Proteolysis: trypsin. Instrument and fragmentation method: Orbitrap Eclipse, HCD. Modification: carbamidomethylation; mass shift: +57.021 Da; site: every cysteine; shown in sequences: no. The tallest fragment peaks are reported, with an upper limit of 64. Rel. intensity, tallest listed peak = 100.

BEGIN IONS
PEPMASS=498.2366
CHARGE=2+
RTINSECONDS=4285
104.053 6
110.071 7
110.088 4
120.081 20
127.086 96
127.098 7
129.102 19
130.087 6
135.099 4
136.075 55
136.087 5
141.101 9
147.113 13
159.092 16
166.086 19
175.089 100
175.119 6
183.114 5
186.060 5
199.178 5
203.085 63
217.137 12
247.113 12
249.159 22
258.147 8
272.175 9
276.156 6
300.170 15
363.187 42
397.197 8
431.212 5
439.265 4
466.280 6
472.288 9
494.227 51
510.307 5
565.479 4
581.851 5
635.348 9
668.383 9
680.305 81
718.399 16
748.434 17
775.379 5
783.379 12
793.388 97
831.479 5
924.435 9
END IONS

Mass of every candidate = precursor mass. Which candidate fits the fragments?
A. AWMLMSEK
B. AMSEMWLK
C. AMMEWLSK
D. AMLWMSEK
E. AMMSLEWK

The answer is AMLWMSEK, option D.

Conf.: high, 99%
Identified fragments:
mz,ion
147.113,y1
276.156,y2
363.187,y3
494.227,y4
680.305,y5
793.388,y6
397.197,y6 2+
924.435,y7
203.085,b2
129.102,y1-H2O
130.087,y1-NH3
258.147,y2-H2O
775.379,y6-H2O
175.089,a2
272.175,int LW-CO
300.170,int LW
431.212,int MLW
104.053,imm(M)
159.092,imm(W)